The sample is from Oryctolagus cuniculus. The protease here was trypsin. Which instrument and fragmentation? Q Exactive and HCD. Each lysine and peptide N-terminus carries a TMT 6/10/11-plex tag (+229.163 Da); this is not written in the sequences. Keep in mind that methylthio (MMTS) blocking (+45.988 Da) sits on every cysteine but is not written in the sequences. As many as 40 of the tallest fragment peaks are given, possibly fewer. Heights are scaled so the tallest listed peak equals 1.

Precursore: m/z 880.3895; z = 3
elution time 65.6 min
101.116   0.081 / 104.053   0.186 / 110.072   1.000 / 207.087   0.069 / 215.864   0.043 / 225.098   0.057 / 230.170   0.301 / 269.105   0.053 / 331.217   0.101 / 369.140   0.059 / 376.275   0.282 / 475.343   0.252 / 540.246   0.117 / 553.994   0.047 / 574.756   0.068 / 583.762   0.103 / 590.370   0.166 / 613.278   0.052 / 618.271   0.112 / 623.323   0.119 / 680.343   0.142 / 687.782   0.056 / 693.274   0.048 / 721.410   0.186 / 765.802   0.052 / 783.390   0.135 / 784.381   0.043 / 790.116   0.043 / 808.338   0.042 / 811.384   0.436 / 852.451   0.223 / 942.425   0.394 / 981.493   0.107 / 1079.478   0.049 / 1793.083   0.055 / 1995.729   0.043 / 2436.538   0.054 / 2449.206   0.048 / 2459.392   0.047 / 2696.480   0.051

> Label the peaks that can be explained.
{"376.275": "y1", "475.343": "y2", "590.370": "y3", "721.410": "y4", "852.451": "y5", "981.493": "y6", "331.217": "b1", "623.323": "b3", "680.343": "b4", "811.384": "b5", "942.425": "b6", "1079.478": "b7", "540.246": "b7^2", "583.762": "b8^2", "765.802": "b11^2", "574.756": "b8-18^2", "618.271": "b9-18^2", "783.390": "a5", "207.087": "internal HS-18", "225.098": "internal HS", "269.105": "internal MH", "104.053": "Imm-M", "110.072": "Imm-H", "230.170": "tag ion"}

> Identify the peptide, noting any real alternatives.
TYEGMMHSSCQQEMMDVK (prob. 0.99)

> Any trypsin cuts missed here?
Missed cleavages: none.

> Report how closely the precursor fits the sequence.
Since the calculated m/z is 880.3884, the error works out to +1.2 ppm.

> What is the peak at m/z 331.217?
m/z 331.217 is due to b1, that is, the first residue (T), charge 1+.

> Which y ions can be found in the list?
y1, y2, y3, y4, y5 and y6.